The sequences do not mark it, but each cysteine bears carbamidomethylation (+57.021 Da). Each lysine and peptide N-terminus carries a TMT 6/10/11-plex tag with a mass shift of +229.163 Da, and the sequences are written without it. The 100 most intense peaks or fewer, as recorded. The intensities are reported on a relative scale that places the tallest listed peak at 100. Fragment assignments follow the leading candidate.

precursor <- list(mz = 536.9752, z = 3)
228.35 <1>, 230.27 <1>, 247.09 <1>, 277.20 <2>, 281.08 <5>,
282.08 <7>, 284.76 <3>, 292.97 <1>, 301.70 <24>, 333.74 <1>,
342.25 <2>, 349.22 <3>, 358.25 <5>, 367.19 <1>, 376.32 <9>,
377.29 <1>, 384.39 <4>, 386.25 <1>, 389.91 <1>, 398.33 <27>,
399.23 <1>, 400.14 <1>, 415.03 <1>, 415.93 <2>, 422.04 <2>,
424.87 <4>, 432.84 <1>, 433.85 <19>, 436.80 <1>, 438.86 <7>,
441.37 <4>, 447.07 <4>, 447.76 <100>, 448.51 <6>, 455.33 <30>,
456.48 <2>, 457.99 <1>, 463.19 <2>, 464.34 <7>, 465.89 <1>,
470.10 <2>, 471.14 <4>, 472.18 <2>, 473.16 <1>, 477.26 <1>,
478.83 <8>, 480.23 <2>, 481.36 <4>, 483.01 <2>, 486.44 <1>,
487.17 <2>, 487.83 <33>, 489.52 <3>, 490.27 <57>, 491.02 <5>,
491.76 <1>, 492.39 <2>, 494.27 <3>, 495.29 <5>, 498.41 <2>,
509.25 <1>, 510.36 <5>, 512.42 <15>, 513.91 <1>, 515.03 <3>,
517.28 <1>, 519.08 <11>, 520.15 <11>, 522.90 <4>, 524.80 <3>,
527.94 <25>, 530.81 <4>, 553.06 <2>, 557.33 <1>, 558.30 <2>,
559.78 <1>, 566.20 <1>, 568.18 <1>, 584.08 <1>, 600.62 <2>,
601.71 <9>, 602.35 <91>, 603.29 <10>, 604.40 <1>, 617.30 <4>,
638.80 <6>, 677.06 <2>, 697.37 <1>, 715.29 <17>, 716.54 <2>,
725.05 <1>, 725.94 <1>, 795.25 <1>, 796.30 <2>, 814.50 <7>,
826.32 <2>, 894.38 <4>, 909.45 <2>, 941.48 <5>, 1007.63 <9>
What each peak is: b5++ 447.76, y3 602.35, b2-H3PO4 or b6-H3PO4++ 455.33, b4++ 398.33, y3++ 301.70, y4 715.29, y3 13C 603.29, y1 376.32, b6 1007.63, y5 814.50, b5 894.38, b8++ 617.30, b3-H3PO4++ 284.76, y1 13C 377.29
Matches: {"RS(+79.97)LEVIPEK": "99%"}
Modified residues: phosphorylation on S2
Chemical formula: C63[13C]8H124N15[15N]2O22P
Monoisotopic mass: 1607.9054 Da
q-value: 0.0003
Protein match: Inactive phospholipase C-like protein 2 (PLCL2, Q9UPR0)
Location: 1112-1120
Taxon: Homo sapiens
Observed mass: 1607.904 Da
Stretches of unproven order: R1-E4, P7-E8

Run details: This one is from Homo sapiens. Recorded for this sample: strain: HEK293T; material: cells; extract: phosphopeptide enrichment (Fe-NTA); fraction: 5. The protein sample was treated with trypsin for digestion. Setup: Orbitrap Fusion Lumos, CID. Fragments were measured at unit resolution, so match them within 0.5 m/z.